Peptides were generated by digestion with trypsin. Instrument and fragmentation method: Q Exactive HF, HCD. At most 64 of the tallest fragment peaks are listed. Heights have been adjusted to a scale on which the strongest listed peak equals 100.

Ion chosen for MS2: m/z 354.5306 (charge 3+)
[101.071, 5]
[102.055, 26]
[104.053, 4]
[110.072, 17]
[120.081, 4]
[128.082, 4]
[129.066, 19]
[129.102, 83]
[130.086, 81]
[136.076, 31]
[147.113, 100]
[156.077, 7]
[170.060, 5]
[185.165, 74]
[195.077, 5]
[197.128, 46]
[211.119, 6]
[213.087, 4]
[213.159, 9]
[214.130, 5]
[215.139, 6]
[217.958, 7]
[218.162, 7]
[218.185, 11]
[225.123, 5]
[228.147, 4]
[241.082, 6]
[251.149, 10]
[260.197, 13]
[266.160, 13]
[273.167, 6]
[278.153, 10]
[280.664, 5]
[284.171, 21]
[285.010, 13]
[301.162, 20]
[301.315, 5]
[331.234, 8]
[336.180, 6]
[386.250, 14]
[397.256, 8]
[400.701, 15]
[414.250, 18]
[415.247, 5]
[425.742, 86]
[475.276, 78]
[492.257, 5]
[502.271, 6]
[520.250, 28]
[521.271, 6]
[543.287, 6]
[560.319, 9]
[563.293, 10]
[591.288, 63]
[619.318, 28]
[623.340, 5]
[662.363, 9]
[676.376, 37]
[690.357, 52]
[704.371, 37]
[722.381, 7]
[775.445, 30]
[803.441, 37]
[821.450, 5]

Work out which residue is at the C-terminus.
K = lysine.

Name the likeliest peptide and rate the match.
RGSLEQIMK [firm, 99%]

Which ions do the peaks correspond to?
Imm-Q at 101.071; Imm-E at 102.055; Imm-M at 104.053; y1-H2O at 129.102; y1-NH3 at 130.086; y1 at 147.113; b2 at 214.130; a3 at 273.167; y2 at 278.153; b3 at 301.162; b6(2+) at 336.180; a4 at 386.250; b4 at 414.250; y4-NH3 at 502.271; b5 at 543.287

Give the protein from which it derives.
Serine/threonine-protein kinase MARK1 (Mark1, Q8VHJ5), residues 299 to 307.

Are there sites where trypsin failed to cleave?
The sequence shows 1: after R1.